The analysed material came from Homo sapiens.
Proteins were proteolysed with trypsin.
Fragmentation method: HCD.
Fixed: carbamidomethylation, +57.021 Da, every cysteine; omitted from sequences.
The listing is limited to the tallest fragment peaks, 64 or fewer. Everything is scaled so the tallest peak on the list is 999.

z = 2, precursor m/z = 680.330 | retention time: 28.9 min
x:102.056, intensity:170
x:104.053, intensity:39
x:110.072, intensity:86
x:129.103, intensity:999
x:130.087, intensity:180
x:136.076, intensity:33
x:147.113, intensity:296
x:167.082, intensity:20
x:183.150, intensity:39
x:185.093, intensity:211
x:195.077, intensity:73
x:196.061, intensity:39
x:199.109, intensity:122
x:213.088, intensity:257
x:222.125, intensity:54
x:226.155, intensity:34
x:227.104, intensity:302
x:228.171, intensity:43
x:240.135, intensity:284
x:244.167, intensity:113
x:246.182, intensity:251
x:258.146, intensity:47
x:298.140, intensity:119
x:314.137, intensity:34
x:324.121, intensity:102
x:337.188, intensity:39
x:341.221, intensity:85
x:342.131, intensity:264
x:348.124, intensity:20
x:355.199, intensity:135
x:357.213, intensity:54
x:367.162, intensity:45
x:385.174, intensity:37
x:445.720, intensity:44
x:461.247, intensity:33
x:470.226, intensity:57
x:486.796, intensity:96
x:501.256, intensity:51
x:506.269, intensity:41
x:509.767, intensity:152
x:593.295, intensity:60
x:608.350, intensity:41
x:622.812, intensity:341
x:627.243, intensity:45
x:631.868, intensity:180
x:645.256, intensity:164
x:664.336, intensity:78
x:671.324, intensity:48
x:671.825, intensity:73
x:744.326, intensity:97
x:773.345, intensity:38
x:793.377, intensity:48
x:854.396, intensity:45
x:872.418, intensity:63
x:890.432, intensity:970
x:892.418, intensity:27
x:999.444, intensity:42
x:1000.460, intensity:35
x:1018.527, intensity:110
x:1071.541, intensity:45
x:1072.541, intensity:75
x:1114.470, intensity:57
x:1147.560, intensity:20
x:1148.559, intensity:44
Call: DPEKPEASMEVK, probability 99%
Modifications: none; Molecular formula: C57H94N14O22S; Theoretical neutral mass: 1358.6388 Da; Cleavages seen: 10 of 11; Organism: Homo sapiens; Precursor neutral mass: 1358.645 Da; Residues whose order the peaks leave open: M9-E10
Fragment annotation:
Imm-E	102.056
Imm-M	104.053
y1-H2O	129.103
y1-NH3	130.087
y1	147.113
a2	185.093
b2-H2O	195.077
int(PE-CO)	199.109
b2	213.088
int(KP)	226.155
int(PE)	227.104
y2-H2O	228.171
int(EK-H2O)	240.135
y2	246.182
int(EK)	258.146
int(PEA)	298.140
a3	314.137
b3-H2O	324.121
int(PEK-H2O)	337.188
b3	342.131
int(SME)	348.124
int(PEK)	355.199
y3-H2O	357.213
int(PEAS)	385.174
y8++	445.720
b4	470.226
y9-NH3++	501.256
y4	506.269
y9++	509.767
y5	593.295
y11++	622.812
int(PEASME)	645.256
y6	664.336
precursor-H2O++	671.324
precursor-H2O++ 13C	671.825
y7	793.377
b8	854.396
y8-H2O	872.418
y8	890.432
y9	1018.527
b10	1114.470
y10	1147.560